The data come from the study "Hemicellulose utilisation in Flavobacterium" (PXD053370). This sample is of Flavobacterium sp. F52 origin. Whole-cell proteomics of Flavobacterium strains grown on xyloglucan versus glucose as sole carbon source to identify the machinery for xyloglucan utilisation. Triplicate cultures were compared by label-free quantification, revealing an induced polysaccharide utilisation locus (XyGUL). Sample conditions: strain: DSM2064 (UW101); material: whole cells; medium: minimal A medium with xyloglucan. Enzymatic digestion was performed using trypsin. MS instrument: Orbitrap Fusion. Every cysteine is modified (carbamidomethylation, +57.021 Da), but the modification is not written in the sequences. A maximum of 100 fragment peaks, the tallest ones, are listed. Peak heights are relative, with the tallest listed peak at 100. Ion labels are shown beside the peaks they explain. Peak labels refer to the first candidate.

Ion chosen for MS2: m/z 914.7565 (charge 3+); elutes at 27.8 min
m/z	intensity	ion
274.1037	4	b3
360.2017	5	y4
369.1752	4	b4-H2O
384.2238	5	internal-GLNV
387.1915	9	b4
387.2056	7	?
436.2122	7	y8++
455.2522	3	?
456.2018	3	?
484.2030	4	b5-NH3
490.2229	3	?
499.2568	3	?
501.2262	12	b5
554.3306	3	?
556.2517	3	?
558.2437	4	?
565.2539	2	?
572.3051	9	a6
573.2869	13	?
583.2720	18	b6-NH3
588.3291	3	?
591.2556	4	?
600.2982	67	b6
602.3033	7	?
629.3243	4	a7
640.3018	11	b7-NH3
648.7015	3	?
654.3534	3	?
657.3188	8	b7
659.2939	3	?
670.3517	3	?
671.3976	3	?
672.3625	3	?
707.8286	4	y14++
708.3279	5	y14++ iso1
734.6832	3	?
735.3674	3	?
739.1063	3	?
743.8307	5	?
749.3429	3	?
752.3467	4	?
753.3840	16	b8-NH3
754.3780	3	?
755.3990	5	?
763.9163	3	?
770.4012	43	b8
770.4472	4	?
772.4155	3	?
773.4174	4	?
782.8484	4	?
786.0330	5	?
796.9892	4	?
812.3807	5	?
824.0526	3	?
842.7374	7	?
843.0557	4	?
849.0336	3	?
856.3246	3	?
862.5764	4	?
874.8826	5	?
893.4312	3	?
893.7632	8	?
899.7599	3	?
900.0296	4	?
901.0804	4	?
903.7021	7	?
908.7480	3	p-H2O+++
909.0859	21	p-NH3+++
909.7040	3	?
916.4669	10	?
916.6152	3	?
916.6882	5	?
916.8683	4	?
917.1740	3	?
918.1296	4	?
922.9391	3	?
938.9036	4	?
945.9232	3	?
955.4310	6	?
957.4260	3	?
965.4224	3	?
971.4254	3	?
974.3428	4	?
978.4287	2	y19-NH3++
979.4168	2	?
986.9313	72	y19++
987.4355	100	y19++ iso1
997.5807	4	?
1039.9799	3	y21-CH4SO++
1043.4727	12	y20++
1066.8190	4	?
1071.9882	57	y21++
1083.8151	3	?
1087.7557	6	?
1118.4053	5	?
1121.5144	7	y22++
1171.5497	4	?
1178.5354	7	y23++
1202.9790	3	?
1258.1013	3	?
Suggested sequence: TDGLNVGLPEGQM(ox)GNSEVGHM(ox)NLGAGR (probable, 90%)
PTMs: oxidation on M13 and oxidation on M21; Molecular formula: C110H180N36O42S2; Calculated mass: 2741.2497 Da; Matched intensity: 64%; Bonds covered: 9 of 26; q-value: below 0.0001